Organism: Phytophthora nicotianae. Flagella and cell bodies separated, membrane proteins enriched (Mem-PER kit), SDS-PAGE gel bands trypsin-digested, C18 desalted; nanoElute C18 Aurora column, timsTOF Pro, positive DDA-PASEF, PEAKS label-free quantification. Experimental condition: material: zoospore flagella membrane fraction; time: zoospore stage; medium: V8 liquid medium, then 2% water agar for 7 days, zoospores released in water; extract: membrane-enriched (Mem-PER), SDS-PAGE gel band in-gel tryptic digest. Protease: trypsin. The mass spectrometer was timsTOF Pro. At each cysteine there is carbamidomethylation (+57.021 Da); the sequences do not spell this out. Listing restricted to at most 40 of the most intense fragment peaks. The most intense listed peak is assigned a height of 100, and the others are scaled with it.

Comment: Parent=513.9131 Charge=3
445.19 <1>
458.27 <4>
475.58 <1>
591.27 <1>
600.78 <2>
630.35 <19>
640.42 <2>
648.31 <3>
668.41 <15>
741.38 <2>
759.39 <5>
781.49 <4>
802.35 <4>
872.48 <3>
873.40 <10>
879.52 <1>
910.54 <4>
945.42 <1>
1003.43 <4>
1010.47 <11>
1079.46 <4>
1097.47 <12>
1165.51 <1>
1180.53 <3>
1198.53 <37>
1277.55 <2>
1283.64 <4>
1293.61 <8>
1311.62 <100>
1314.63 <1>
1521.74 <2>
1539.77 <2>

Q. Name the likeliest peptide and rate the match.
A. DLLTSHACFQGYK
Reliability: 98%

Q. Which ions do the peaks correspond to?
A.
y12(3+) 475.58
y6 802.35
y7 873.40
y8 1010.47
y9-H2O 1079.46
y9 1097.47
y10-H2O 1180.53
y10 1198.53
y11-H2O 1293.61
y11 1311.62
Probably mixed in: RLTSPLLEPGSIEK (3+), giving b4 458.27, y6 630.35, b6 668.41, y7 759.39, b7 781.49, y8 872.48, b8 910.54